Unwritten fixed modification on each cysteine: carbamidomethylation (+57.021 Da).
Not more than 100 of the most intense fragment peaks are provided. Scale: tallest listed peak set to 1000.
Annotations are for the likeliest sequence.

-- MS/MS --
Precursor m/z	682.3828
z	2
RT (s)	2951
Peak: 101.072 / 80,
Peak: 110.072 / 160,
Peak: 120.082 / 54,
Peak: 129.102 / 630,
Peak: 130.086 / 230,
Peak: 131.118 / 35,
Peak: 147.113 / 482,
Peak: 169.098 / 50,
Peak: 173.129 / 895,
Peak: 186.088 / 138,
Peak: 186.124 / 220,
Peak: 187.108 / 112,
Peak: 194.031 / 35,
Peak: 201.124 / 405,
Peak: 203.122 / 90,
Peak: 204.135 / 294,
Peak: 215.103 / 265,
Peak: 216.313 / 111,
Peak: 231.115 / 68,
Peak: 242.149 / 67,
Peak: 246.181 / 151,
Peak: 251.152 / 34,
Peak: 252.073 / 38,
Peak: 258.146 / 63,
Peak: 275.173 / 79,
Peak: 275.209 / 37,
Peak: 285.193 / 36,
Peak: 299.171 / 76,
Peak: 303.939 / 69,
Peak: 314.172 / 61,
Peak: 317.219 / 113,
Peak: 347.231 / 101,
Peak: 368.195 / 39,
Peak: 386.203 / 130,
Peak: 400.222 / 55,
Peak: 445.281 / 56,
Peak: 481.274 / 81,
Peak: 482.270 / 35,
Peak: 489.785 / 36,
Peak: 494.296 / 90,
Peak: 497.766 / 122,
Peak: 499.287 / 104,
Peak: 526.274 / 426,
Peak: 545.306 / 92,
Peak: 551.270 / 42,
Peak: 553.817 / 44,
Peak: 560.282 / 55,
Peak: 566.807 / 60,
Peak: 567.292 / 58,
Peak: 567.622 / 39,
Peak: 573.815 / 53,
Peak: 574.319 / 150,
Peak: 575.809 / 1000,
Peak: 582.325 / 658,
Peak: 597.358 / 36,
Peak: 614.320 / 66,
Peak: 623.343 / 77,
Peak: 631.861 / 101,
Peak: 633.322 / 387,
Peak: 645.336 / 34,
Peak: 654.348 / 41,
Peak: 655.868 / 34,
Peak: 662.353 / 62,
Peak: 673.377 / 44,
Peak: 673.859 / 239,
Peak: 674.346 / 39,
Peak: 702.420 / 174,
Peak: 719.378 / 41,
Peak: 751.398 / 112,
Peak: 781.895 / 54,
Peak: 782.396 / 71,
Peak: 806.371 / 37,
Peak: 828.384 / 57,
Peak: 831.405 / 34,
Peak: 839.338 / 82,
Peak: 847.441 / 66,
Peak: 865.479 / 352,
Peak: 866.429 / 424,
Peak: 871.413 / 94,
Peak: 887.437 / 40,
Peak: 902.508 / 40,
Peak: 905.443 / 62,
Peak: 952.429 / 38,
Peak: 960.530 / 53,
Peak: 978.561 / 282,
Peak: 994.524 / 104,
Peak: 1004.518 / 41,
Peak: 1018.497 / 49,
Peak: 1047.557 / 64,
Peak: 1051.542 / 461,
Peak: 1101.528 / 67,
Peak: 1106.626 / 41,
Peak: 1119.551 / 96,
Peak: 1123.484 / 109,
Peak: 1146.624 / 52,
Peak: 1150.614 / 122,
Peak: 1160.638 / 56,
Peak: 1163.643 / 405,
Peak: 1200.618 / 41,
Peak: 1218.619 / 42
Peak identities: 101.072 Q immonium, 129.102 y1-18, 130.086 y1-17, 147.113 y1, 173.129 a2, 186.088 internal GQ, 186.124 y2-18, 187.108 y2-17, 201.124 b2, 204.135 y2, 242.149 internal QL, 258.146 b3, 299.171 internal GQL, 317.219 y3, 368.195 b4-18, 386.203 b4, 445.281 y4, 481.274 b5-18, 489.785 y8^2+, 499.287 b5, 545.306 y9-17^2+, 553.817 y9^2+, 573.815 y10-17^2+, 574.319 y5, 582.325 y10^2+, 623.343 y11-17^2+, 631.861 y11^2+, 662.353 b6, 673.377 precursor-18^2+, 702.420 y6, 865.479 y7, 978.561 y8, 1047.557 b9, 1106.626 y9, 1146.624 y10-17, 1160.638 b10, 1163.643 y10, 1200.618 b11-17
Putative peptide: TVGQLYKEQLGK (0.99)
Mods: none
Chemical formula: C61H102N16O19
Monoisotopic mass: 1362.7507 Da
Intensity explained: 51%
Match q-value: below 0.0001
Species: Mus musculus
Precursor neutral mass: 1362.751 Da
Residues whose order the peaks leave open: none

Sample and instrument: Organism of origin: Mus musculus. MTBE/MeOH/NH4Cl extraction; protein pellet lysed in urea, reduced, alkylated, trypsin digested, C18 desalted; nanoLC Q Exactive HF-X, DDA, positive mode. Sample details: genotype: wild type; health: healthy. Proteolysis was carried out with trypsin. Measured on Q Exactive HF-X (HCD).